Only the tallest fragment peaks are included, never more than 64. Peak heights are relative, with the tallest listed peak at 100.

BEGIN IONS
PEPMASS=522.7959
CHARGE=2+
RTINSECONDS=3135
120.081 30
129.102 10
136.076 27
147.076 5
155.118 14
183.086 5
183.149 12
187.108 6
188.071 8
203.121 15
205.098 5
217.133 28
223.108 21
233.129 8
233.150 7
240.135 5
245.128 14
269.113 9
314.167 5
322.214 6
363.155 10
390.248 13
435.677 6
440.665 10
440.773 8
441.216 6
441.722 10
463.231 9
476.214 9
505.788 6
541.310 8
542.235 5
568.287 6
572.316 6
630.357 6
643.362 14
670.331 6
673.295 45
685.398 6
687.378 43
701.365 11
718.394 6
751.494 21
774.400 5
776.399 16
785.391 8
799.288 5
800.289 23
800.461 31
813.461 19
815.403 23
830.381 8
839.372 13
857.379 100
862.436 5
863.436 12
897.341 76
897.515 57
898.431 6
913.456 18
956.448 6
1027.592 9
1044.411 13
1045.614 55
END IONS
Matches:
* FPLGAQKGVGA [0.99]
Modified residues: none | Calculated monoisotopic mass: 1043.5764 Da | Neutral mass: 1043.577 Da | Order not shown by the fragments: A5-V9, G10-A11
What each peak is: immonium F = 120.081; y2 = 147.076; a2 = 217.133; b2 = 245.128; y7 = 630.357; y8 = 687.378; y9 = 800.461; y10 = 897.515

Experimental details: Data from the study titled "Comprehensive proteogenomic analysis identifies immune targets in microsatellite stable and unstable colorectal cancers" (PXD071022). Origin (species): Homo sapiens. Conditions of this sample: material: primary tumor tissue (colon); clinical group: colorectal adenocarcinoma; extract: HLA class I peptides (W6/32 immunoprecipitation). The workflow contained no protease digestion step. Acquisition was done on Orbitrap Ascend.